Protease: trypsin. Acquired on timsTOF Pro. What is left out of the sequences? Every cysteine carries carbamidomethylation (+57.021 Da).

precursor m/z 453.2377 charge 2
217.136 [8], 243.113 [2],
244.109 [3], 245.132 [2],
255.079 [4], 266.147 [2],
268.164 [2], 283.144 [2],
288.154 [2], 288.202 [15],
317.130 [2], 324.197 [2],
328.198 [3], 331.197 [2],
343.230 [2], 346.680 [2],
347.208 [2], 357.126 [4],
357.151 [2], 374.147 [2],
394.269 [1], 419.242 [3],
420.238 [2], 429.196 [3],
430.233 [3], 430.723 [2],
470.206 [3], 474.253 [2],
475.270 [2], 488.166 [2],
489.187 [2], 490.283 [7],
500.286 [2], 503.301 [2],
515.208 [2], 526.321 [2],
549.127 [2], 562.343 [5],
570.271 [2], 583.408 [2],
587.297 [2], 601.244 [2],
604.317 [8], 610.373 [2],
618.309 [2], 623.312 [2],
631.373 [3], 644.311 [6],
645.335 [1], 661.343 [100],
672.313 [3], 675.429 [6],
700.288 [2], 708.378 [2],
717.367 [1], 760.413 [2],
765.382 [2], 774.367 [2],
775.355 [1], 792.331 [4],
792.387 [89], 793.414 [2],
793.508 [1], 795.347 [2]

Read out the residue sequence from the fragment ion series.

The neutral mass is 904.461 Da for the 2+ precursor at m/z 453.2377.

y ladder as read from the C-terminus, with water plus a proton (19.018) as the base:
y2 288.202: +269.184 = possibly L/I + R (order not shown)
y3 419.242: +131.040 = M
y4 490.283: +71.041 = A
y5 604.317: +114.034 = N
y6 661.343: +57.026 = G
y7 792.387: +131.044 = M
What remains between the final y ion and the whole peptide (MH+)? 113.08 = L/I

Sequence with mass gaps: LMGNAM<gap 269.184>. L stands for leucine or isoleucine, which have the same mass.

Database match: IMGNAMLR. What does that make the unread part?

LR weighs 269.185, for the gap of 269.184.
The peptide's calculated mass is 904.462 Da.

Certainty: confident
Peaks accounted for: 217.136 a2, 245.132 b2, 288.202 y2, 374.147 internal MGNA, 419.242 y3, 470.206 b5-NH3, 490.283 y4, 587.297 y5-NH3, 601.244 b6-NH3, 604.317 y5, 644.311 y6-NH3, 661.343 y6, 775.355 y7-NH3, 792.387 y7